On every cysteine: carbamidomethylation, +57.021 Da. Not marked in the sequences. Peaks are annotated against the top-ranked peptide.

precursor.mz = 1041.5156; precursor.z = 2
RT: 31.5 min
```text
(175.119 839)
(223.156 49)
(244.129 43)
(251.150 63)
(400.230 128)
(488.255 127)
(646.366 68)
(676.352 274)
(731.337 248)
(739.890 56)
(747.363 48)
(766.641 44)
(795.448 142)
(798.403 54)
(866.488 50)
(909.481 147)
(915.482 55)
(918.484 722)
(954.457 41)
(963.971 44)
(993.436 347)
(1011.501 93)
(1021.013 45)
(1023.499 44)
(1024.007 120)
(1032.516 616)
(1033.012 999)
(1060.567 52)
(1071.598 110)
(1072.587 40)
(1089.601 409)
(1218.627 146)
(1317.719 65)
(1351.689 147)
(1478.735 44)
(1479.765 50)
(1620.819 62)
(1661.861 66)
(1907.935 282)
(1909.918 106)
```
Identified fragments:
175.119 → y1
400.230 → y3
795.448 → y7
866.488 → y8
1060.567 → y10
1218.627 → y12
1317.719 → y13
1620.819 → y16
1907.935 → b19
954.457 → b19^2
1032.516 → p-H2O^2
1033.012 → p-NH3^2
Shortlist:
1. TTCVATMVSAGHAPNALPQR [90%]
Modifications: only the fixed ones
Calculated mass: 2081.0146 Da
Precursor error: +1.0 ppm
Source protein: N-acyl-L-amino acid amidohydrolase (CCNA_03347, A0A0H3CEN1)
Protein positions: 320-339
Organism: Caulobacter vibrioides
Residues whose order the peaks leave open: T1-V4, A5-M7, S9-A10, G11-H12, P14-L17, P18-Q19

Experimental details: Sample: Caulobacter vibrioides. The enzyme used for digestion was trypsin. Instrument: Q Exactive Plus; fragmentation: HCD.